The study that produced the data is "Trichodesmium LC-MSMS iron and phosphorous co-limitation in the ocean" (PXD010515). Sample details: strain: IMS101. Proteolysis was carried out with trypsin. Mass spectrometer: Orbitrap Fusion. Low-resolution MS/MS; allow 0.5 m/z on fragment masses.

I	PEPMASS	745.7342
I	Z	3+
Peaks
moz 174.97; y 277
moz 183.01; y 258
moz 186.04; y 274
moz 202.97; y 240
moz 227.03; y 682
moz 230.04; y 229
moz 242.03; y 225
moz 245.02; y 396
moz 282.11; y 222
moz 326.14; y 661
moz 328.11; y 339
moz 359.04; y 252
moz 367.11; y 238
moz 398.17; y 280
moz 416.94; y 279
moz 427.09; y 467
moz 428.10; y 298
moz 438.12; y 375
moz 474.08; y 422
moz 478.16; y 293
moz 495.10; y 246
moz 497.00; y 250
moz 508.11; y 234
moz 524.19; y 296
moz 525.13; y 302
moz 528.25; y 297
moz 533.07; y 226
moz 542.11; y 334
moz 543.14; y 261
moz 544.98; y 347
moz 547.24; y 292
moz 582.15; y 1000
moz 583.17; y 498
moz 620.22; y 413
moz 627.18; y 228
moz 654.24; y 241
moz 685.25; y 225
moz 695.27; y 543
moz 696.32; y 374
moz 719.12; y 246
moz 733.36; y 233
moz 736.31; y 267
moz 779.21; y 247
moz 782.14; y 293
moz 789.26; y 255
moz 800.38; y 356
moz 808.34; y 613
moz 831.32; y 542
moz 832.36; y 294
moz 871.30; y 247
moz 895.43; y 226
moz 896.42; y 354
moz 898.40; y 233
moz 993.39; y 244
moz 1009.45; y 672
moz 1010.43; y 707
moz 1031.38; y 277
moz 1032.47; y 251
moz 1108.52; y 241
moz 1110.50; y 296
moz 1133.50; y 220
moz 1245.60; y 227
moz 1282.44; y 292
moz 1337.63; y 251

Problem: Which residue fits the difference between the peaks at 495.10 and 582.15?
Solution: The peaks are 87.05 apart, matching serine (S) with residue mass 87.03.

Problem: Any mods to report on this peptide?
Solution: No modification to report.

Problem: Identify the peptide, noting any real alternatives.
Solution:
1. TTGLTPEVVTQVNSLLSQGYK, high

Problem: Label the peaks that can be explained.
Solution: y3 at 367.11, y4 at 495.10, y5 at 582.15, y6 at 695.27, y7 at 808.34, y8 at 895.43, y9 at 1009.45, y10 at 1108.52, y12 at 1337.63, y13^2 at 719.12, b2 at 202.97, b5 at 474.08, b9 at 898.40, b17^2 at 871.30, y4-NH3 at 478.16, b3-H2O at 242.03, b11-NH3 at 1110.50, a2 at 174.97, y5 M+1 at 583.17

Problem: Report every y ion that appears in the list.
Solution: y3, y4, y5, y6, y7, y8, y9, y10, y12 and y13.

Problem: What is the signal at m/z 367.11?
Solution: You are looking at y3 at m/z 367.11, which corresponds to the last 3 residues (GYK), charge 1+.

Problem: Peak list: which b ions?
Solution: b2, b5, b9 and b17.

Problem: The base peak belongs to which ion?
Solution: The peak at m/z 582.15 is the ion y5, which here means the last 5 residues (SQGYK), charge 1+.